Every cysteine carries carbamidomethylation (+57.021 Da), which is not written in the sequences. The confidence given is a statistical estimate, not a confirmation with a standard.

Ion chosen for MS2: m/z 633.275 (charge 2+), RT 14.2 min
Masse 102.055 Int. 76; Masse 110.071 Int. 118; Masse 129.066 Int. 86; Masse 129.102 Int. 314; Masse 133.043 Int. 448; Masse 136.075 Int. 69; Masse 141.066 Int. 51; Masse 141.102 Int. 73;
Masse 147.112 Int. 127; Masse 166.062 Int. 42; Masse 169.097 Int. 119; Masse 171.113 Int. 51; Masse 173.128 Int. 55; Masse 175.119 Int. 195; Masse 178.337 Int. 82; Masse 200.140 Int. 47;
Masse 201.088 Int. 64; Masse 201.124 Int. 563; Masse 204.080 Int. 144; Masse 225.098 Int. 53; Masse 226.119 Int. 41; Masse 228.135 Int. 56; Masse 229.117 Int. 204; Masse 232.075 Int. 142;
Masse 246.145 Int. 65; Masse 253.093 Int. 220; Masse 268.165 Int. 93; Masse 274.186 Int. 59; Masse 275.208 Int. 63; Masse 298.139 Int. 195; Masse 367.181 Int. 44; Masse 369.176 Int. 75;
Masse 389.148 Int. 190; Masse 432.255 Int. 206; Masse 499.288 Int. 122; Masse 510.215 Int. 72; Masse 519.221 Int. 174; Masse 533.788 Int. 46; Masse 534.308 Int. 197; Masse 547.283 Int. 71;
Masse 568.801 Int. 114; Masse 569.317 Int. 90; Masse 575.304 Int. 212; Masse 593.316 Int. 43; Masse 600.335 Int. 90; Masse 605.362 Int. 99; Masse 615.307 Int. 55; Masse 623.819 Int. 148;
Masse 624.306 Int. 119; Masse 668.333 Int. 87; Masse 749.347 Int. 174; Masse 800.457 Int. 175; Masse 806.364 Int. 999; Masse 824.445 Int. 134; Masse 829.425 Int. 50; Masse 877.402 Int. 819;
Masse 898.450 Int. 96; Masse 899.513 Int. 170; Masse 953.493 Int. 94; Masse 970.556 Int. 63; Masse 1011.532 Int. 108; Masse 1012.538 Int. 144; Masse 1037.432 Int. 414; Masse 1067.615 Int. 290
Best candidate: DLCAGDSDSAVR
Estimated probability: 99%
Modifications: only the fixed ones; Elemental formula: C48H80N16O22S; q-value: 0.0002; From protein: Na(+)-translocating NADH-quinone reductase subunit A (nqrA, Q9KPS1)
Peaks accounted for:
y8: 806.36
y9: 877.40
a2: 201.12
imm. C(cam): 133.04
y10: 1037.43
y4: 432.26
b2: 229.12
y1: 175.12
b3: 389.15
y10++: 519.22
y7: 749.35
internal CA-CO: 204.08
internal CA: 232.08
internal AG: 129.07
y10-H2O++: 510.22
y5: 547.28
y2: 274.19
internal AV: 171.11

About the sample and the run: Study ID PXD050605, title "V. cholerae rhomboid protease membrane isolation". Derived from Vibrio cholerae O1 biovar El Tor str. N16961. Sample details: strain: N16961; material: membrane fraction; fraction: gel band 10. The protease here was trypsin. MS instrument: Orbitrap Fusion Lumos.